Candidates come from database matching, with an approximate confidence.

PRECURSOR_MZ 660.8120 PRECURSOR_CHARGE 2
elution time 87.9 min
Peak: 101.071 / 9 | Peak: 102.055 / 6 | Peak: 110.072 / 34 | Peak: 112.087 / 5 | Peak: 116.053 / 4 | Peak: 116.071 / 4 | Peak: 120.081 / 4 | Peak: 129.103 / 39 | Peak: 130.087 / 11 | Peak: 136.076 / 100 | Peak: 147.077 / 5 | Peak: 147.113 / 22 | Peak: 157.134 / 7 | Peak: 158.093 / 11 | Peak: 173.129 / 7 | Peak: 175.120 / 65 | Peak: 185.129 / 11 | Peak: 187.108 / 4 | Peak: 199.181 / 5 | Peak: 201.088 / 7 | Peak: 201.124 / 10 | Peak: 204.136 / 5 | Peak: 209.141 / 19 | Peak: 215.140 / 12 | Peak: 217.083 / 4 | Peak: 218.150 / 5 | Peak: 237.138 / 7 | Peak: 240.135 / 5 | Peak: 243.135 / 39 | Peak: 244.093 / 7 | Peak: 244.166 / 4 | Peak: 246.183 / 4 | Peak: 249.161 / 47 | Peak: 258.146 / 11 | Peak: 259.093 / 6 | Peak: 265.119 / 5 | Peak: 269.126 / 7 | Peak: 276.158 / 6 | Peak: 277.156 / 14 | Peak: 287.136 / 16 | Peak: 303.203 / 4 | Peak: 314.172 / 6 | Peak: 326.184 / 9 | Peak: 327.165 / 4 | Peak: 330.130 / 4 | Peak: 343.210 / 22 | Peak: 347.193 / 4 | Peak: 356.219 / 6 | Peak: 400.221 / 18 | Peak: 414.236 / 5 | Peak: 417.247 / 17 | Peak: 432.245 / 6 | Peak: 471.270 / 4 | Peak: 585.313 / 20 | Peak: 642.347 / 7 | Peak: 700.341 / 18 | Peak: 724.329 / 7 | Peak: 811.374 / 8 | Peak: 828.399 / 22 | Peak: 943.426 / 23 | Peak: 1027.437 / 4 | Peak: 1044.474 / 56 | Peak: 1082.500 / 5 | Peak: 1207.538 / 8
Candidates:
  LYTDQDNQPAR	0.99
Precursor error: -0.9 ppm; Bond coverage: 9 of 10; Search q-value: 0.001; Precursor neutral mass: 1319.609 Da
Annotated peaks: 175.12: y1, 343.21: y3, 471.27: y4, 585.31: y5, 700.34: y6, 828.40: y7, 943.43: y8, 1044.47: y9, 1207.54: y10, 277.16: b2, 158.09: y1-NH3, 326.18: y3-NH3, 811.37: y7-NH3, 249.16: a2, 217.08: TD internal, 244.09: DQ internal, 265.12: YT internal, 101.07: imm(Q), 112.09: imm(R-NH3), 136.08: imm(Y)

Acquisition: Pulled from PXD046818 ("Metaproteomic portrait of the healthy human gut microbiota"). Sample conditions: organism: human gut metagenome; material: feces; clinical group: healthy. Digestion: trypsin. Instrument: orbitrap, HCD.